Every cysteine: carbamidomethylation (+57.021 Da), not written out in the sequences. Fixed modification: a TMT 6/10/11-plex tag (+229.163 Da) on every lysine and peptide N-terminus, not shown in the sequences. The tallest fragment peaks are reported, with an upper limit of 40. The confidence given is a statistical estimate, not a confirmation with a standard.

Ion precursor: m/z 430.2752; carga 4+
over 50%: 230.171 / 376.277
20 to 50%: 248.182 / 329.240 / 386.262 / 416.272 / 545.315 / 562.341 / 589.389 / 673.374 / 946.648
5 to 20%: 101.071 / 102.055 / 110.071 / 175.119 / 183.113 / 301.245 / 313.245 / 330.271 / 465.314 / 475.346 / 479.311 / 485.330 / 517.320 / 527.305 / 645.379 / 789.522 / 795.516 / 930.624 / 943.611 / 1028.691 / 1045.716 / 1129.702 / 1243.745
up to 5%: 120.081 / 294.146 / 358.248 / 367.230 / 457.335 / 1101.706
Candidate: VSEQVKNVK
Probability: 99%
PTMs: only the fixed ones
Elemental formula: C68[13C]12H139N16[15N]3O21
Precursor error: +0.6 ppm
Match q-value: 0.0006
Source protein: Peptidyl-prolyl cis-trans isomerase FKBP3 (FKBP3, Q00688)
Residues: 81-89
Taxon: Homo sapiens
Measured neutral mass: 1717.072 Da
Residues whose order the peaks leave open: none
Identified fragments: whole tag (230.171), y1 (376.277), y4 (946.648), b3 (545.315), b4 (673.374), b2 (416.272), b1 (329.240), y3 (589.389), b6 (1129.702), y5 (1045.716), a1 (301.245), immonium Q (101.071), a3 (517.320), a4 (645.379), y2 (475.346), immonium E (102.055), b3-18 (527.305), b7 (1243.745), y5-17 (1028.691), y4-17^2 (465.314), y2-18 (457.335), a6 (1101.706)

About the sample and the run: Sample: Homo sapiens. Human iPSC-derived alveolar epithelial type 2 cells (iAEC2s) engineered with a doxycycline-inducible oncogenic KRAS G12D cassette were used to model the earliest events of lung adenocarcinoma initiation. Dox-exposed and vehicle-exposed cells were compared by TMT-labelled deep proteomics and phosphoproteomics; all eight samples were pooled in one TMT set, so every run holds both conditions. Sample details: strain: iPSC line with NKX2-1 GFP and SFTPC tdTomato reporters; material: iPSC-derived alveolar epithelial type 2 cells; genotype: doxycycline-inducible KRAS G12D in AAVS1; extract: whole proteome; tmt mix: doxycycline vs vehicle. Enzyme used for proteolysis: trypsin. The instrument in this experiment was Q Exactive HF-X. Multiply charged fragments may be listed at their singly charged m/z, since the data were charge-deconvoluted.